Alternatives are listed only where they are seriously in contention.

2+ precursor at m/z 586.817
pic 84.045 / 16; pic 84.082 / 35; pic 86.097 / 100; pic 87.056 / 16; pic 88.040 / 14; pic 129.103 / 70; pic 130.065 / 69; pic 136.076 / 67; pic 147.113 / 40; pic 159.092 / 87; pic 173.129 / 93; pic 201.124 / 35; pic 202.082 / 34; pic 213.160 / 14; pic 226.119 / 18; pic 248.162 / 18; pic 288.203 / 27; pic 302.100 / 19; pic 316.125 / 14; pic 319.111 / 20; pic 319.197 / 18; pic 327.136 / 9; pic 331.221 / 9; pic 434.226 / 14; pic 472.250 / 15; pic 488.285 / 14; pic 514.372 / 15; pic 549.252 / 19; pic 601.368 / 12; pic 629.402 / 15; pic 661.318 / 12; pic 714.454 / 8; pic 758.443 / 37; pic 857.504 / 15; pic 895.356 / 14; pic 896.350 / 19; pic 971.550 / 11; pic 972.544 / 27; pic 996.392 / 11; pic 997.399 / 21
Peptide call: SNNVEDLLLR
Confidence: high
Chemical formula: C49H85N15O18; Calculated monoisotopic mass: 1171.6197 Da; Bonds covered: 6 of 9; Observed mass: 1171.619 Da; Residues whose order the peaks leave open: S1-N2, L9-R10
Marked peaks:
Imm-E-18	84.045
Imm-L/I	86.097
Imm-N	87.056
Imm-D	88.040
b2	202.082
y2	288.203
b3	316.125
y4	514.372
y5	629.402
y6	758.443
y7	857.504
y8	971.550

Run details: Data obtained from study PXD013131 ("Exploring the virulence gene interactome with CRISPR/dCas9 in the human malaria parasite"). Sample source (organism): Plasmodium falciparum 3D7. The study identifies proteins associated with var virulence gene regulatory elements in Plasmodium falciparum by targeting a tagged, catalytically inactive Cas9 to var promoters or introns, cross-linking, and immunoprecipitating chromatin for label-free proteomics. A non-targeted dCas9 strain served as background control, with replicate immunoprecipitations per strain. Formaldehyde cross-linked ring-stage parasites, nuclear chromatin sonicated, anti-HA immunoprecipitation of dCas9-3HA, on-bead trypsin/LysC digestion, C18 StageTip desalting; nanoLC-MS/MS data-dependent label-free on Q Exactive HF-X. Experimental condition: strain: 3D7. Protein digestion was performed with trypsin. Spectra were acquired by HCD fragmentation; the instrument was Q Exactive HF-X.